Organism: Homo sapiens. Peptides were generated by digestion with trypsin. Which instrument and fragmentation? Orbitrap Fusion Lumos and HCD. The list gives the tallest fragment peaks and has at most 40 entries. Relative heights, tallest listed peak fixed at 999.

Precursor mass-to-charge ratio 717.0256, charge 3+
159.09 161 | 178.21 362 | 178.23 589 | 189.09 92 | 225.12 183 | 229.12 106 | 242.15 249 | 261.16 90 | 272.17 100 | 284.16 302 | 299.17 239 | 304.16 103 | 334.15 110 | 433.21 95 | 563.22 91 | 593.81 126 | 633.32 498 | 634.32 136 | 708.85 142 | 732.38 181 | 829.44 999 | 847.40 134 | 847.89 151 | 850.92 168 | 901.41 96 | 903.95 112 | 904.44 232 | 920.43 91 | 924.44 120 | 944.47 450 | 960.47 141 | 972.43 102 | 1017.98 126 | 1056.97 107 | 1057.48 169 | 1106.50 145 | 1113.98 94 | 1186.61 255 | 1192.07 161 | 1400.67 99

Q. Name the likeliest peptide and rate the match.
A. TSIFWNDVK[GG]DPVSIEER
How sure: 0.99

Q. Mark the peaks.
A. {"159.09": "Imm-W", "189.09": "b2+", "261.16": "IF internal", "284.16": "b3-H2O+", "304.16": "y2+", "334.15": "FW internal", "433.21": "y3+", "593.81": "y9++", "633.32": "y5+", "732.38": "y6+", "829.44": "y7+", "850.92": "y13++", "924.44": "y14++", "944.47": "y8+", "1186.61": "y9+"}

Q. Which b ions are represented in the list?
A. b2.

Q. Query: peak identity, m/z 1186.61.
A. The ion y9+ gives the peak at m/z 1186.61; it corresponds to the last 9 residues (KDPVSIEER), charge 1+.